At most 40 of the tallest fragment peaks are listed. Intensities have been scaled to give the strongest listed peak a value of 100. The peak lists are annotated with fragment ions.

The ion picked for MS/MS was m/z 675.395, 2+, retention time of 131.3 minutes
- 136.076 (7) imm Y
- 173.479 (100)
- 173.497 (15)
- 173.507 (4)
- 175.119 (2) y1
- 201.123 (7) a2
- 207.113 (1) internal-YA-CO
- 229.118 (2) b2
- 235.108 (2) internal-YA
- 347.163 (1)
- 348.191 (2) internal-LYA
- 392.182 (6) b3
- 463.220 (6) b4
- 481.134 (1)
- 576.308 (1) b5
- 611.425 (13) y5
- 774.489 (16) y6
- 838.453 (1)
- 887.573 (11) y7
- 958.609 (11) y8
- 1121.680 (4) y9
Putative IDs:
- DLYALYPLLIR [high, 99%]
Modified residues: none | Calculated mass: 1348.7755 Da | Cleavages seen: 6 of 10 | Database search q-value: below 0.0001 | Precursor neutral mass: 1348.775 Da | Stretches of unproven order: D1-L2, P7-I10

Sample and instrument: The analysed material came from Sus scrofa. Sample details: material: vocal fold; treatment: native (not decellularized). The digesting enzyme was trypsin. Tandem mass spectra were obtained on Orbitrap Fusion.